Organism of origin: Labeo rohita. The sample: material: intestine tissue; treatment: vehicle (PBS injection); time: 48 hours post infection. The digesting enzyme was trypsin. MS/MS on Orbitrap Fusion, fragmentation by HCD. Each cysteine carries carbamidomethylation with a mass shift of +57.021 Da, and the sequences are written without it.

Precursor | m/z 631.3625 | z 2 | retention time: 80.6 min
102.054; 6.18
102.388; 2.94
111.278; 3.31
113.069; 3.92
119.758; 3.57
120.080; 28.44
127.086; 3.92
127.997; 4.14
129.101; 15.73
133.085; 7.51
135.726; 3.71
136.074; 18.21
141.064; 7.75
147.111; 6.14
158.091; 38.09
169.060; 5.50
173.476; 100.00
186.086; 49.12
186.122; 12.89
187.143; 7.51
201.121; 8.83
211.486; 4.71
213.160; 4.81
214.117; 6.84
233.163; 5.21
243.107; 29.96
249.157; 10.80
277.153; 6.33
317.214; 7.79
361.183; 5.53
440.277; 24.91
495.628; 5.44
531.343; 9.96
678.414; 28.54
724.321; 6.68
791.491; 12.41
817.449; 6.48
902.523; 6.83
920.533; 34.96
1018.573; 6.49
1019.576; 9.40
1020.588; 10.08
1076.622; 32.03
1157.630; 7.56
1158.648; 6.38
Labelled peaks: 147.111 y1 +K | 317.214 y3 +GI | 531.343 y5 +TL | 678.414 y6 +F | 791.491 y7 +I | 920.533 y8 +E | 1076.622 y10 +GV | 186.086 b2 +NA | 243.107 b3 +G | 129.101 y1-H2O | 902.523 y8-H2O | 169.060 b2-NH3 | 158.091 a2 | 102.054 immonium E | 120.080 immonium F
Suggested sequence: NAGVEIFTLGIK
Certainty: 99%
Not ruled out: n/a
Mods: none
Molecular formula: C58H96N14O17
Theoretical neutral mass: 1260.7078 Da
Error: +2.1 ppm
Backbone bonds with an ion: 8 of 11
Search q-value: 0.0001
Protein match: Collagen alpha-1(XII) chain (H4Q32_015172, A0ABQ8LPL7)
Residues: 239-250
Precursor neutral mass: 1260.710 Da